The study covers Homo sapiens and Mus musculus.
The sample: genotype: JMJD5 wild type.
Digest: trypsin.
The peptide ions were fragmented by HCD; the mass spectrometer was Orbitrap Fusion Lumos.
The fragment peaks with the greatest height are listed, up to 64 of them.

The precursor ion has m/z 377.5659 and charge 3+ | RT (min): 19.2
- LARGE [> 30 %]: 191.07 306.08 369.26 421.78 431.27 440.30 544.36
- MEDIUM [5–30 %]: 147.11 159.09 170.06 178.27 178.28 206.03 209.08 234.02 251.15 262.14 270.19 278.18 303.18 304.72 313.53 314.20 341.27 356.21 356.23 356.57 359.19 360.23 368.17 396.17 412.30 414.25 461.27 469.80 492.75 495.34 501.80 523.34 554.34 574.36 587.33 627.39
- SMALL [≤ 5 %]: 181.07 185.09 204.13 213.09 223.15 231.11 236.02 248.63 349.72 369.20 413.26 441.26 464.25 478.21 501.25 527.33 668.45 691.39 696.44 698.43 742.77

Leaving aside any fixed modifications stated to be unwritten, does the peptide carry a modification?
Yes, oxidation on M5.

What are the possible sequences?
RIVAM[+15.9949]IARGK
Confidence in the match: secure
Other candidates: nothing close

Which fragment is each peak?
147.11 (y1), 204.13 (y2), 270.19 (b2), 341.27 (a3), 356.23 (prec-CH4SO³⁺), 360.23 (y3), 369.26 (b3), 412.30 (a4), 413.26 (y4-H2O), 414.25 (y4-NH3), 431.27 (y4), 440.30 (b4), 523.34 (b5-CH4SO), 527.33 (y5-NH3), 544.36 (y5), 587.33 (b5), 627.39 (y6-CH4SO), 691.39 (y6), 698.43 (y7-CH4SO)

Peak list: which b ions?
b2, b3, b4 and b5.